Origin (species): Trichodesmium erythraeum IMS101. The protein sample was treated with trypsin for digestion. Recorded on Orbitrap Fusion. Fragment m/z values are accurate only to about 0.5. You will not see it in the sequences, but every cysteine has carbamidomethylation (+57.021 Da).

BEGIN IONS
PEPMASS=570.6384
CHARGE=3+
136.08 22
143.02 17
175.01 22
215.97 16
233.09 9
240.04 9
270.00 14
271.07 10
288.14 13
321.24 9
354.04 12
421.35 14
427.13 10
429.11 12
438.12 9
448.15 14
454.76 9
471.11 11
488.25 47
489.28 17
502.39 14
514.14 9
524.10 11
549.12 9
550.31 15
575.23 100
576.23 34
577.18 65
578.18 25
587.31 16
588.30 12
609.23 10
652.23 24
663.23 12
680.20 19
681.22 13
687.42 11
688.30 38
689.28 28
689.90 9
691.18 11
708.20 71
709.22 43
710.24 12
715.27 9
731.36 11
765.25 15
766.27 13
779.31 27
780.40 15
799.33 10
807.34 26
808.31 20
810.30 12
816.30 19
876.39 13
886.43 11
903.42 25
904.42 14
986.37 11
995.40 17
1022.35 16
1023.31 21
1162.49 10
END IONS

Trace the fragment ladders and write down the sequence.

The precursor at m/z 570.6384, charge 3+, has a neutral mass of 1708.893 Da.

y series, C-terminal end first, starting from the mass of water plus a proton (19.018):
y1 175.01: +155.99 = R
y2 288.14: +113.13 = L/I
y4 488.25: +200.11 = possibly A + E, or L/I + S, or T + V (order not shown)
y5 575.23: +86.98 = S
y6 688.30: +113.07 = L/I
y7 816.30: +128.00 = K/Q
y8 903.42: +87.12 = S
From the last y ion to the whole peptide (MH+): 806.48 = a gap, not read here

b series from the N-terminal end, starting value H+ (1.007):
b(n) 448.15: +447.14 = a gap, not read here
b(n) 577.18: +129.03 = E
b(n) 708.20: +131.02 = M
b(n) 807.34: +99.14 = V
b(n) 1022.35: +215.01 = possibly K/Q + S, or N + T (order not shown)

The steps fix [447.14]EMVS(K/Q)LS[200.11]LR, where a mass stands for residues that they leave open. Leu and Ile weigh the same, so both are written L.

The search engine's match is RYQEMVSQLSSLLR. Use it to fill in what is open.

447.14 = RYQ (calculated 447.223)
200.11 = SL (calculated 200.116)
Calculated mass 1708.893 Da; observed 1708.893 Da.

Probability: 99%
Fragment annotation: [(575.23, "y5"), (708.20, "b5"), (577.18, "b4"), (488.25, "y4"), (688.30, "y6"), (576.23, "y5 iso1"), (779.31, "a6"), (807.34, "b6"), (578.18, "b4 iso1"), (903.42, "y8"), (175.01, "y1"), (136.08, "Imm-Y"), (680.20, "a5"), (816.30, "y7"), (489.28, "y4 iso1"), (1022.35, "b8"), (904.42, "y8 iso1"), (448.15, "b3"), (288.14, "y2"), (886.43, "y8-NH3"), (691.18, "b5-NH3"), (799.33, "y7-NH3")]